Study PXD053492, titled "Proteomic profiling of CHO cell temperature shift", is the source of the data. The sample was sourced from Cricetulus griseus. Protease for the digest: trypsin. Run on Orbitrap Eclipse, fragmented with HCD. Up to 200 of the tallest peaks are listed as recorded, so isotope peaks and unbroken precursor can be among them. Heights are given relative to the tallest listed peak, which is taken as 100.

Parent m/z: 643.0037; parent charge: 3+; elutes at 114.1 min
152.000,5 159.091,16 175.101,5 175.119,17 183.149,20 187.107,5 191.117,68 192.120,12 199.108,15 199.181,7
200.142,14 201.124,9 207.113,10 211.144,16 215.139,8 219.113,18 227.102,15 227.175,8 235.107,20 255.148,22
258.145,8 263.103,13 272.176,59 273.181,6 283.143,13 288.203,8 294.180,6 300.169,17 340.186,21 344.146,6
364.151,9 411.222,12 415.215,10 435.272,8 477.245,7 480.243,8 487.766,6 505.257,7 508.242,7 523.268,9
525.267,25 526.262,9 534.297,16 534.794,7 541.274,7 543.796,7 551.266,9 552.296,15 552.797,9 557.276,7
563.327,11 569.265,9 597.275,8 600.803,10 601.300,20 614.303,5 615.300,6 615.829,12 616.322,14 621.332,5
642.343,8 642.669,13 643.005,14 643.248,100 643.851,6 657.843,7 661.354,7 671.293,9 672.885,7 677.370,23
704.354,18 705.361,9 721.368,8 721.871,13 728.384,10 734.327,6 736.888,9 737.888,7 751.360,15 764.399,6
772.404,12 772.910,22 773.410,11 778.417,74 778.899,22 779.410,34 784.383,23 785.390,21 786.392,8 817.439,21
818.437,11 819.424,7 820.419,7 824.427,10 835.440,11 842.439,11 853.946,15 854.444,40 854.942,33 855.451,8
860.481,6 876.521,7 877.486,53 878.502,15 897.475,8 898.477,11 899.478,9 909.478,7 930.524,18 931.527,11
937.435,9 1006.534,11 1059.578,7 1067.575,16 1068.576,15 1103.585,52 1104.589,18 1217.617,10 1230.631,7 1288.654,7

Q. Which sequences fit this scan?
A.
- WLPLEANPEVTNQFLR, probability 0.99

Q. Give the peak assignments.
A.
| m/z | ion |
|---|---|
| 159.091 | imm W |
| 175.119 | y1 |
| 272.176 | a2 |
| 273.181 | a2 isotope |
| 288.203 | y2 |
| 300.169 | b2 |
| 340.186 | PLE internal |
| 411.222 | PLEA internal |
| 435.272 | y3 |
| 525.267 | PLEAN internal |
| 552.296 | y9^2 |
| 552.797 | y9^2 isotope |
| 563.327 | y4 |
| 600.803 | y10-NH3^2 |
| 621.332 | b5-H2O |
| 643.005 | precursor^3 |
| 677.370 | y5 |
| 778.417 | y6 |
| 824.427 | b7 |
| 877.486 | y7 |
| 1006.534 | y8 |
| 1103.585 | y9 |
| 1104.589 | y9 isotope |
| 1217.617 | y10 |
| 1288.654 | y11 |
Probably mixed in: AFYAELYHIISNNLEK/3 at m/z 642.33, with b2 219.113, y6 704.354, y7 817.439, y8 930.524, y9 1067.575